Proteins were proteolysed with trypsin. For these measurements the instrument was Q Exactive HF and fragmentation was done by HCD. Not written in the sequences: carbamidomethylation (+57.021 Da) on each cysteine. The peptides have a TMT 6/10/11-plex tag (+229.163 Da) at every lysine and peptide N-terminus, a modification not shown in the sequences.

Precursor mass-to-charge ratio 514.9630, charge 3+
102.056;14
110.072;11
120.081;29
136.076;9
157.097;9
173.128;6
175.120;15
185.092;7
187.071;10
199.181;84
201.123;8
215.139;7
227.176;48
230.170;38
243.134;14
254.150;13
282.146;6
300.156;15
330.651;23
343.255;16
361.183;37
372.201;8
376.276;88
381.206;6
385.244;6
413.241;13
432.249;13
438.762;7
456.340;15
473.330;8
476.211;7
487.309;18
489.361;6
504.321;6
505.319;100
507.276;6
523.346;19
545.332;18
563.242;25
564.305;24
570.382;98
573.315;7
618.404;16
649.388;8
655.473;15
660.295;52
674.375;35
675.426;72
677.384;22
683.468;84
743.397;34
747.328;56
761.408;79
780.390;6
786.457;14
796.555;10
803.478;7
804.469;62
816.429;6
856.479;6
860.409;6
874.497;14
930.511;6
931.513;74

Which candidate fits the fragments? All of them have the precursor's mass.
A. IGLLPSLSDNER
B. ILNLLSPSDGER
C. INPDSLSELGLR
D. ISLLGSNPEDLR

B = ILNLLSPSDGER.

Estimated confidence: secure, 99%
Ion assignments:
y1: 175.12
y3: 361.18
y4: 476.21
y5: 563.24
y6: 660.30
y6++: 330.65
y7: 747.33
y8: 860.41
b1: 343.26
b2: 456.34
b3: 570.38
b4: 683.47
b5: 796.56
a4: 655.47
immonium E: 102.06
tag ion: 230.17